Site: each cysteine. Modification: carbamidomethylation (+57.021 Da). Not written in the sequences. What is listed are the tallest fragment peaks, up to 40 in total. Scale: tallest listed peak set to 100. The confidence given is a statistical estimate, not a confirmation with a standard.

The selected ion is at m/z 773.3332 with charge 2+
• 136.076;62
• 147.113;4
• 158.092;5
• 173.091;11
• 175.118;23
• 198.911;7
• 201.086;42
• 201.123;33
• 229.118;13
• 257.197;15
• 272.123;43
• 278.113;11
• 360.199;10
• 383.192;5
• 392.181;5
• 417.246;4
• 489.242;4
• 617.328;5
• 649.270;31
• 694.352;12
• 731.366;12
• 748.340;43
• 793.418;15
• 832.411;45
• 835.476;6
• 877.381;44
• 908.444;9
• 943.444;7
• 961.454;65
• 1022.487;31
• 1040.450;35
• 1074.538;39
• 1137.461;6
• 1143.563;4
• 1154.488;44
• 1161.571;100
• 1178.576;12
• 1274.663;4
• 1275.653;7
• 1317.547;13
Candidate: DLYNYEVCEGQR
Probability: 0.99
Error: -3.0 ppm
Observed mass: 1544.652 Da
Order taken from the database: D1-L2, G10-Q11
Peak annotations: 136.076 [immonium Y] | 877.381 [y7] | 1154.488 [y9] | 748.340 [y6] | 1040.450 [y8] | 201.123 [a2] | 649.270 [y5] | 175.118 [y1] | 229.118 [b2] | 1317.547 [y10] | 278.113 [internal-YN] | 360.199 [y3] | 1137.461 [y9-NH3] | 392.181 [b3] | 158.092 [y1-NH3] | 489.242 [y4]
Apparently also in the isolation window: AEALSIETNAELER/2 at m/z 773.39, with 201.086 [b2] | 272.123 [b3] | 417.246 [y3] | 617.328 [y5] | 731.366 [y6] | 832.411 [y7] | 961.454 [y8] | 1074.538 [y9] | 1161.571 [y10] | 1274.663 [y11]

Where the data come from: In terms of species, the sample is from Schistosoma mansoni. Dissected worm fragments were sonicated, denatured with RapiGest, reduced, alkylated and trypsin-digested; 700 ng of peptides per run were separated over a 90 min gradient on a Q Exactive HF in positive mode with Top16 DDA. Experimental condition: material: esophageal fragment of adult worm; time: adult, 45 days after mouse infection. The digest was prepared with trypsin. Instrument of acquisition: Q Exactive HF.